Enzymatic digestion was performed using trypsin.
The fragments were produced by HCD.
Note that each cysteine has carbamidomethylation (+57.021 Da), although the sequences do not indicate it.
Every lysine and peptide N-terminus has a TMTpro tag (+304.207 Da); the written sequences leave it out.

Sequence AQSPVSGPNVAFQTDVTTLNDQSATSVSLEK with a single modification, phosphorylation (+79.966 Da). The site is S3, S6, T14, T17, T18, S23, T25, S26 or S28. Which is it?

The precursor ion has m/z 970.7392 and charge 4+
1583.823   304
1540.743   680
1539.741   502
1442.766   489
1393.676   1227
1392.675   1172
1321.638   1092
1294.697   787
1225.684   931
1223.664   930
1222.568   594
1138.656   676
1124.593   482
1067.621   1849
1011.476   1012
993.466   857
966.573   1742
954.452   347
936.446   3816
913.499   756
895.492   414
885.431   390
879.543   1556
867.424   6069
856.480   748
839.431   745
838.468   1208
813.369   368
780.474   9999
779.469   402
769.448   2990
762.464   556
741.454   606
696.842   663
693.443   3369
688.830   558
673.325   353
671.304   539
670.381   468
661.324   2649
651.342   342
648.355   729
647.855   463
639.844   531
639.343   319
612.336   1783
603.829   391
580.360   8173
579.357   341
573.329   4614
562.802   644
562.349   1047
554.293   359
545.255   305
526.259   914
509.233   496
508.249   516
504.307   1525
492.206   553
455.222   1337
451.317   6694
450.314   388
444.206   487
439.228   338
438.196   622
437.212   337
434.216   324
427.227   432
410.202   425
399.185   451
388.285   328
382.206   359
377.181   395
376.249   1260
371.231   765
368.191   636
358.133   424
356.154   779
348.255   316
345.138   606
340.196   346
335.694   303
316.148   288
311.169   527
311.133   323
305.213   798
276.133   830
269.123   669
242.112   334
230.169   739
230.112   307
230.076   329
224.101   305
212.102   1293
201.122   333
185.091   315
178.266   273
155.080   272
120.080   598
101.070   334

It is S3, and not S6, that fits b3 at 671.304 and b5 at 867.424. Ion(s) b5 at 867.424, b10 at 1321.638 and b11 at 1392.675: match for S3, no match for T14. The modification must be on S3, not on T17, to fit b5 at 867.424, b10 at 1321.638 and b11 at 1392.675. The site of modification is S3; the peptide is AQS[Phospho]PVSGPNVAFQTDVTTLNDQSATSVSLEK.

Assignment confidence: 0.99
Assigned peaks:
101.070,immonium Q
120.080,immonium F
155.080,GP internal
201.122,VT internal
212.102,PN internal
224.101,SGP-H2O internal
230.076,ND internal
230.112,QT internal
242.112,SGP internal
269.123,GPN internal
276.133,FQ internal
305.213,intact tag
311.169,PNV internal
316.148,TDV internal
345.138,QTD internal
348.255,a1
356.154,SGPN internal
358.133,NDQ internal
368.191,GPNV internal
376.249,b1
377.181,FQT internal
382.206,PNVA internal
444.206,QTDV internal
451.317,y1
492.206,FQTD internal
504.307,b2
562.349,y2-H2O
573.329,b3-H3PO4
580.360,y2
670.381,b4-H3PO4
671.304,b3
693.443,y3
762.464,y4-H2O
769.448,b5-H3PO4
780.474,y4
839.431,a5
856.480,b6-H3PO4
867.424,b5
879.543,y5
913.499,b7-H3PO4
936.446,b6-H2O
954.452,b6
966.573,y6
993.466,b7-H2O
1011.476,b7
1067.621,y7
1124.593,b9-H3PO4
1138.656,y8
1222.568,b9
1223.664,b10-H3PO4
1225.684,y9
1294.697,b11-H3PO4
1321.638,b10
1392.675,b11
1393.676,b11 iso1
1539.741,b12
1540.743,b12 iso1